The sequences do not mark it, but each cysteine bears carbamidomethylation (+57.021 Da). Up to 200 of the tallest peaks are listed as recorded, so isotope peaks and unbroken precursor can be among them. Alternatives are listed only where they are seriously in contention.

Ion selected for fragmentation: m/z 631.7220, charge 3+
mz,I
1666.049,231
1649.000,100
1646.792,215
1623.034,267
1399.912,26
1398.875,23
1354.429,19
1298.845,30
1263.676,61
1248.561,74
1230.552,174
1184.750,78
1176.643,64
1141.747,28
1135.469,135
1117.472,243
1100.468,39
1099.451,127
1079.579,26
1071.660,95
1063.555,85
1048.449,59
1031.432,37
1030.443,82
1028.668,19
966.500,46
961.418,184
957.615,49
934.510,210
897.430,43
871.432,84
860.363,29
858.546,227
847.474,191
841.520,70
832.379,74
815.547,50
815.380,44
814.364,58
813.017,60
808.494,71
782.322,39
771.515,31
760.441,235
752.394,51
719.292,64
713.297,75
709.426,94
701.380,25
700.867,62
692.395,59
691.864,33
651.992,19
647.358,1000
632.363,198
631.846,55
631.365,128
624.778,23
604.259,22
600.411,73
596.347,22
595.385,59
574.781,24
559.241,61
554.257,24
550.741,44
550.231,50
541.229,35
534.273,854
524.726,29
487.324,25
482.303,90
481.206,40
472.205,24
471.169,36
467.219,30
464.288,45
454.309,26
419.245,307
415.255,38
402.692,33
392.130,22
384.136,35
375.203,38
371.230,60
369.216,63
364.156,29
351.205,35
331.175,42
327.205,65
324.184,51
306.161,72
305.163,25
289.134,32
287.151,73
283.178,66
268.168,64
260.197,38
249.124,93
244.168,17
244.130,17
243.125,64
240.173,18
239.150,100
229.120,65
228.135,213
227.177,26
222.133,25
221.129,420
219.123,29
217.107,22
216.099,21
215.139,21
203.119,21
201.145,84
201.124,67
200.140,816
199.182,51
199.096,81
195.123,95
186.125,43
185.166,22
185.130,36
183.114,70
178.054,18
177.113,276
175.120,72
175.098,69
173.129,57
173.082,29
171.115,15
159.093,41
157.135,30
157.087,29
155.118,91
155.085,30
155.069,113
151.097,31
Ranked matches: {"NIPGITLLNVSK(+43.01)LNILK": 0.55, "NIPGITLLNVSKLNILK(+43.01)": 0.30}
The peaks do not settle the modification site.
Source protein: Large ribosomal subunit protein uL4 (RPL4, P36578)
Precursor neutral mass: 1892.144 Da
Marked peaks, taking the likeliest candidate: 260.197 y2 | 487.324 y4 | 244.168 y4^2 | 600.411 y5 | 771.515 y6 | 858.546 y7 | 957.615 y8 | 1071.660 y9 | 1184.750 y10 | 1398.875 y12 | 1666.049 y15 | 228.135 b2 | 596.347 b6 | 709.426 b7 | 841.520 y7-NH3 | 1649.000 y15-NH3 | 692.395 b7-NH3 | 808.494 b15-H2O^2 | 200.140 a2 | 268.168 internal-IPG | 327.205 internal-LNV | 369.216 internal-PGIT | 454.309 internal-LNIL | 482.303 internal-PGITL | 595.385 internal-PGITLL | 201.145 a2 iso1

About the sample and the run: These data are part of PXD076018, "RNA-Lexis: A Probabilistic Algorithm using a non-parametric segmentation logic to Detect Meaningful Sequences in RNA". The sample derives from Homo sapiens. The sample was digested using trypsin. The mass spectrometer used for acquisition was Orbitrap Exploris 480. Processing: isotope clusters collapsed and converted to charge 1; other peaks left as measured.